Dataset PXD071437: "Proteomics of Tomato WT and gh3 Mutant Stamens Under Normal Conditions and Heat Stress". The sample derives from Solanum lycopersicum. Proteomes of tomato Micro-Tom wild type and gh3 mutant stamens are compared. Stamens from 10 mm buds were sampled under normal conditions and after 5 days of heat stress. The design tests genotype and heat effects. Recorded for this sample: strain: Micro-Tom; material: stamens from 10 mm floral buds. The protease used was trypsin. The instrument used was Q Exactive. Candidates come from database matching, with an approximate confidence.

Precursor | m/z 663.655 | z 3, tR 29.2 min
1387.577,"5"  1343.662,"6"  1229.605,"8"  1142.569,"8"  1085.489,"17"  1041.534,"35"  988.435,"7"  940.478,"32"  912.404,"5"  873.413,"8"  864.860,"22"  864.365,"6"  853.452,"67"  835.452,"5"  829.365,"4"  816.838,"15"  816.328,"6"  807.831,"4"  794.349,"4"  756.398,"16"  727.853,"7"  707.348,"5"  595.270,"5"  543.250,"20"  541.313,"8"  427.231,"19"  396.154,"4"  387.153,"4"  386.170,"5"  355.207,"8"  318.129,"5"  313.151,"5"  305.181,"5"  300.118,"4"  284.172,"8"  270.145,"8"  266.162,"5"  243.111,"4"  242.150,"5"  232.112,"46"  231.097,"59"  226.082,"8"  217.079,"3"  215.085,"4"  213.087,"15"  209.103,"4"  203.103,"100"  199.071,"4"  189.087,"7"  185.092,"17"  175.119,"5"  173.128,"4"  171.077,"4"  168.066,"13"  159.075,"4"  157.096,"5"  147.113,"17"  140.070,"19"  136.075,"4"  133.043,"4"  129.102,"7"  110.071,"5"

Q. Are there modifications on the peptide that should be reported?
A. The answer is no.

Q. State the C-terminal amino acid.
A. K = lysine.

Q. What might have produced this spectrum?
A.
1) TESSLQNSTTSPSQSVAHK (secure)

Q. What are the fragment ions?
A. {"Imm-H": 110.071, "y1-H2O": 129.102, "y1": 147.113, "int SP-CO": 157.096, "int ST-H2O": 171.077, "int SP": 185.092, "int ST": 189.087, "a2": 203.103, "int AH": 209.103, "b2-H2O": 213.087, "b2": 231.097, "int LQ": 242.150, "int QN": 243.111, "y2-H2O": 266.162, "y2": 284.172, "b3-H2O": 300.118, "int PSQ": 313.151, "b3": 318.129, "y3": 355.207, "b4-H2O": 387.153, "y8^2": 427.231, "y5": 541.313, "y14-NH3^2": 727.853, "y7": 756.398, "b8-H2O": 829.365, "y8-H2O": 835.452, "y8": 853.452, "y9": 940.478, "y10": 1041.534, "y11": 1142.569, "y12": 1229.605, "y13": 1343.662}